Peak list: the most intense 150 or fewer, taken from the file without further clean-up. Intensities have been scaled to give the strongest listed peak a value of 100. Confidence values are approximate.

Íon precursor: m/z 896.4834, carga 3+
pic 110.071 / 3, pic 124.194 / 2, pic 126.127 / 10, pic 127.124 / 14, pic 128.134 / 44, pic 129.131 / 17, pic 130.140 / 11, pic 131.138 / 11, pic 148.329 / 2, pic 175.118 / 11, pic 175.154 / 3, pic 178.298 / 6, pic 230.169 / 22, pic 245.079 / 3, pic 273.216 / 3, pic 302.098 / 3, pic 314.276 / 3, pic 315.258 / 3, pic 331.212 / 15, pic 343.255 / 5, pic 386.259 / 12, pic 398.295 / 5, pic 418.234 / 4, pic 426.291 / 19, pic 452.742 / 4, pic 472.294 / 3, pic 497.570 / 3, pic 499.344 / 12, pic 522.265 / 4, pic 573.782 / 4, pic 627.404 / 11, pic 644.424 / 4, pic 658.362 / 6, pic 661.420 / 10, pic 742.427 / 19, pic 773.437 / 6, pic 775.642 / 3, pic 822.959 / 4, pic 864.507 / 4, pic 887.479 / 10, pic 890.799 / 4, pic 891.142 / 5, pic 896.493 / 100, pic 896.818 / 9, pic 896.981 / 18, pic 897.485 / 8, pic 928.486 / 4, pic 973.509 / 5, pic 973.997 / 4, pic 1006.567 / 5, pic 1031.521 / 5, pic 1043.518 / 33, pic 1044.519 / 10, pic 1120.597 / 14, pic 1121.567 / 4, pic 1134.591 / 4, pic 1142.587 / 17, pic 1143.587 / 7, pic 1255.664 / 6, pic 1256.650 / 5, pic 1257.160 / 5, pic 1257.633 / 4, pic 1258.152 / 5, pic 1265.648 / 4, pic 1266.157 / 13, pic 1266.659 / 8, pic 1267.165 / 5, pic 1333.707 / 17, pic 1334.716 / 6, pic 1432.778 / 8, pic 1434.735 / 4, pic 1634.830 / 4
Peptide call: (tmt)-GVLQDGEDVLVNVNMVDK(tmt)ER (confidence 99%)
Calculated mass: 2686.4366 Da
Precursor mass error: -3.0 ppm
Share of listed intensity explained: 53%
Bond coverage: 12 of 19
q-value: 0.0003
Protein match: U4/U6.U5 tri-snRNP-associated protein 1 (Sart1, Q9Z315)
Protein positions: 280-299
Precursor neutral mass: 2686.428 Da
Residues whose order the peaks leave open: G1-V2, G6-E7, N12-V13, N14-D17, K18-E19
Annotation:
mz,ion
126.13,reporter
127.12,reporter
128.13,reporter
129.13,reporter
130.14,reporter
131.14,reporter
175.12,y1
230.17,cleaved tag
302.10,internal DGE
331.21,y3^2+
386.26,b2
499.34,b3
627.40,b4
661.42,y3
742.43,b5
773.44,y11^2+
822.96,y12^2+
890.80,precursor-17^3+
928.49,b7
973.51,y15^2+
1043.52,b8
1044.52,b8 isotope
1120.60,y7
1142.59,b9
1143.59,b9 isotope
1255.66,b10
1333.71,y9
1334.72,y9 isotope
1432.78,y10

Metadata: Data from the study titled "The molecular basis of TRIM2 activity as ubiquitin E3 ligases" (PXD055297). Organisms in this study: Homo sapiens and Mus musculus. The proteins were cleaved with trypsin. The fragmentation method was HCD.